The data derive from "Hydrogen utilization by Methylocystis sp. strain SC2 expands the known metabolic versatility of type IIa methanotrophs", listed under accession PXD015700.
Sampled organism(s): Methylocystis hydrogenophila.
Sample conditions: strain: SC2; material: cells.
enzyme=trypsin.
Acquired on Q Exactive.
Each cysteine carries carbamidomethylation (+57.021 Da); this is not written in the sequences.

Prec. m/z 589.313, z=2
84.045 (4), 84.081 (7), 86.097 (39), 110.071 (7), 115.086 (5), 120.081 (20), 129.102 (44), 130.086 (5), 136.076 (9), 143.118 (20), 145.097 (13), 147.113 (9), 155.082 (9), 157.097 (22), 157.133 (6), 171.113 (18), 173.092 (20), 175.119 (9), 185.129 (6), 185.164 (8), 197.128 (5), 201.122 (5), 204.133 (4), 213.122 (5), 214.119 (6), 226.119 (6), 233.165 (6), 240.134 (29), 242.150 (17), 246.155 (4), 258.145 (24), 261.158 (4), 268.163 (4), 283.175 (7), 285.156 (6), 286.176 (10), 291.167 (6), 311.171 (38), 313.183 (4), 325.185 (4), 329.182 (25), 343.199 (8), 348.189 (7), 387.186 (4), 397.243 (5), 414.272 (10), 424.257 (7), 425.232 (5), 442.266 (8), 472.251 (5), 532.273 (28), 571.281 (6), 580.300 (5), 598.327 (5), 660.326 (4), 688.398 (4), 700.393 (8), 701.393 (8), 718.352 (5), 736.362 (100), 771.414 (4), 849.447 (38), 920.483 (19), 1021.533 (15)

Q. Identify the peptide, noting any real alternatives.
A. GVTALFGPSGSGK
Reliability: high, 99%

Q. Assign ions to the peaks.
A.
ion	m/z
y1	147.113
y2	204.133
y3	291.167
y4	348.189
y6	532.273
y8	736.362
y9	849.447
y9^2	425.232
y10	920.483
y11	1021.533
b2	157.097
b3	258.145
b4	329.182
b5	442.266
y1-NH3	130.086
y7-H2O	571.281
y8-H2O	718.352
b3-H2O	240.134
b4-H2O	311.171
b5-H2O	424.257
a2	129.102
a5	414.272
TA-CO internal	145.097
GP internal	155.082
AL-CO internal	157.133
TA internal	173.092
AL internal	185.129
VT internal	201.122
LF-CO internal	233.165
LF internal	261.158
TAL internal	286.176
imm. K-NH3	84.081
imm. L/I	86.097
imm. F	120.081

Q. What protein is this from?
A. Molybdenum ABC transporter ATP-binding protein (modC, A0ABX6EJU6, Methylocystis rosea), residues 37 to 49.